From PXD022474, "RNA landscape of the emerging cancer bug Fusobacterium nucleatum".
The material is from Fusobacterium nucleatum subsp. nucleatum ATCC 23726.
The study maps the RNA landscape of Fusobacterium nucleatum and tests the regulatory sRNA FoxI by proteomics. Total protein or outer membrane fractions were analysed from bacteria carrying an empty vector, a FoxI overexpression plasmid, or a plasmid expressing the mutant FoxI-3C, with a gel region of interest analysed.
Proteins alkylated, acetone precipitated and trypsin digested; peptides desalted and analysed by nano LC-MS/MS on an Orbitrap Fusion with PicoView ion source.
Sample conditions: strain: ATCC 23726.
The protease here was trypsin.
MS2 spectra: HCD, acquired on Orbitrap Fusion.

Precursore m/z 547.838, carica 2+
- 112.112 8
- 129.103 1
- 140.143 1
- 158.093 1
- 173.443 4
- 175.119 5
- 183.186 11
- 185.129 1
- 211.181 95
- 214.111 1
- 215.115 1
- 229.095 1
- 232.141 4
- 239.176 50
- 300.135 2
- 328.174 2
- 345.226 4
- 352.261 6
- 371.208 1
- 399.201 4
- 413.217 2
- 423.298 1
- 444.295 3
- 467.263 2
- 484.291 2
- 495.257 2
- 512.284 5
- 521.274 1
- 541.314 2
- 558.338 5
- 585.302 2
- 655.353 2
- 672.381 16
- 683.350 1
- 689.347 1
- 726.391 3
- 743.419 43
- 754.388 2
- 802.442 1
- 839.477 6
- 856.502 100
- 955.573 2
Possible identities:
1. [Delta:H(2)C(2)]-IVIANNVIGR (good)
Modifications: an acetaldehyde adduct on the N-terminus
Explained intensity: 90%
Bonds covered: 9 of 9
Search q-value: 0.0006
Protein's organism: Fusobacterium nucleatum
What each peak is:
  856.502 y8
  211.181 a2
  239.176 b2
  743.419 y7
  672.381 y6
  112.112 a1
  839.477 y8-17
  352.261 b3
  175.119 y1
  558.338 y5
  345.226 y3
  232.141 y2
  399.201 int ANNV
  726.391 y7-17
  444.295 y4
  655.353 y6-17
  413.217 int IANN
  955.573 y9
  541.314 y5-17
  229.095 int NN
  215.115 y2-17
  158.093 y1-17
  423.298 b4
  185.129 int IA